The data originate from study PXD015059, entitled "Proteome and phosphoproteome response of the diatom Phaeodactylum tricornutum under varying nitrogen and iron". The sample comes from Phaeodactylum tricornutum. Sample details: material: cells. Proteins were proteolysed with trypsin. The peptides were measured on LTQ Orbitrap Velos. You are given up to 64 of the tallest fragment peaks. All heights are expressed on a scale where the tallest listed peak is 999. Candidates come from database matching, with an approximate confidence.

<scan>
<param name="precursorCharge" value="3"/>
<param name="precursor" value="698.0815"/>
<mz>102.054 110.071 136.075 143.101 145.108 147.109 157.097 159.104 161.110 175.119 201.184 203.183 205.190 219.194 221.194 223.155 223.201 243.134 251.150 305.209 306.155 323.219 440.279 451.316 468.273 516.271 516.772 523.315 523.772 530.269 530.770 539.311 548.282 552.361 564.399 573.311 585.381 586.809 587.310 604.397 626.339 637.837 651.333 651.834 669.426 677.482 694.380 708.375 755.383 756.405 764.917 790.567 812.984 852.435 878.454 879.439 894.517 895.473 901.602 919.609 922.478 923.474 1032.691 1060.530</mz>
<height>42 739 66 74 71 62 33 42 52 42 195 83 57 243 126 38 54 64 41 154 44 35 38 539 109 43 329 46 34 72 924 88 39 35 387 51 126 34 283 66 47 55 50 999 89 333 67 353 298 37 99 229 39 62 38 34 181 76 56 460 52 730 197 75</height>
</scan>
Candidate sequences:
  [iTRAQ8plex]-YASQ[Deamidated]PAHIEIILK[iTRAQ8plex] [99%]
Elemental formula: C83[13C]14H158N22[15N]2O26; Matched intensity: 77%; Backbone bonds with an ion: 12 of 12; Observed mass: 2091.223 Da; Residues whose order the peaks leave open: none
Peak annotations:
451.316	y1
564.399	y2
677.482	y3
790.567	y4
919.609	y5
1032.691	y6
585.381	y7^2
669.426	y9^2
812.984	y12^2
468.273	b1
539.311	b2
626.339	b3
755.383	b4
852.435	b5
923.474	b6
1060.530	b7
530.770	b7^2
587.310	b8^2
651.834	b9^2
708.375	b10^2
764.917	b11^2
901.602	y5-H2O
756.405	b11-NH3^2
440.279	a1
895.473	a6
223.155	internal HI-CO
243.134	internal IE
251.150	internal HI
306.155	internal PAH
548.282	internal PAHIE
102.054	Imm-E
110.071	Imm-H
136.075	Imm-Y
305.209	intact tag